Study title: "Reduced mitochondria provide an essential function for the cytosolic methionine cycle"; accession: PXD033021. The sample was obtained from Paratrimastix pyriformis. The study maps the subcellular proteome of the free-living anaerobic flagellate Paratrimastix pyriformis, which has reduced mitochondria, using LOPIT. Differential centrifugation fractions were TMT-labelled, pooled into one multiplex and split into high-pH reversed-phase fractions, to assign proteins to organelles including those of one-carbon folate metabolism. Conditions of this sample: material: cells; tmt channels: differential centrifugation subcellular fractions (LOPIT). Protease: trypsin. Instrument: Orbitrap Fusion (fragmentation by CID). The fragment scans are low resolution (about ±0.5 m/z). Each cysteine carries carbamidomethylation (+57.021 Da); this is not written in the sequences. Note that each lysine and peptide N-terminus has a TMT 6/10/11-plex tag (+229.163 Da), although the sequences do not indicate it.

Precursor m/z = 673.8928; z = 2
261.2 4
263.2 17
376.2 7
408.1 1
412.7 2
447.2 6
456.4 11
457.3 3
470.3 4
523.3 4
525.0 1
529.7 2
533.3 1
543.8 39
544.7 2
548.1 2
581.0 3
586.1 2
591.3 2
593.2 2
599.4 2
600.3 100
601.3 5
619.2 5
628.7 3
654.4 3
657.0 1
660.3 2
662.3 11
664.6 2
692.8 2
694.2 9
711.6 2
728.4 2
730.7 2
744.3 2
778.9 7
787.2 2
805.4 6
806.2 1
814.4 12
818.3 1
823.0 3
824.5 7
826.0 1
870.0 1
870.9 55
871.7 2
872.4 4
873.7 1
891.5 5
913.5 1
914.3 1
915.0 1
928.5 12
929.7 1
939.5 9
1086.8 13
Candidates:
#1 LIPSAIDFIE (0.85)
#2 other (0.15)
Elemental formula: C61[13C]4H104N11[15N]O18
Calculated mass: 1345.7696 Da
Backbone bonds with an ion: 5 of 9
Species: Paratrimastix pyriformis
Observed mass: 1345.771 Da
Termini: one end was not made by the enzyme
Order not fixed by the main ion series: L1-I2, P3-A5, I9-E10
Matched peaks:
261.2 4 y2
263.2 17 ?
376.2 7 ?
408.1 1 ?
412.7 2 ?
447.2 6 ?
456.4 11 b2
457.3 3 b2 iso1
470.3 4 ?
523.3 4 y4
525.0 1 ?
529.7 2 ?
533.3 1 ?
543.8 39 ?
544.7 2 ?
548.1 2 ?
581.0 3 ?
586.1 2 ?
591.3 2 ?
593.2 2 ?
599.4 2 ?
600.3 100 ?
601.3 5 ?
619.2 5 ?
628.7 3 ?
654.4 3 ?
657.0 1 ?
660.3 2 ?
662.3 11 ?
664.6 2 ?
692.8 2 ?
694.2 9 ?
711.6 2 b5
728.4 2 ?
730.7 2 ?
744.3 2 ?
778.9 7 ?
787.2 2 ?
805.4 6 ?
806.2 1 ?
814.4 12 ?
818.3 1 ?
823.0 3 ?
824.5 7 b6
826.0 1 ?
870.0 1 ?
870.9 55 ?
871.7 2 ?
872.4 4 ?
873.7 1 ?
891.5 5 y8
913.5 1 ?
914.3 1 ?
915.0 1 ?
928.5 12 ?
929.7 1 ?
939.5 9 b7
1086.8 13 b8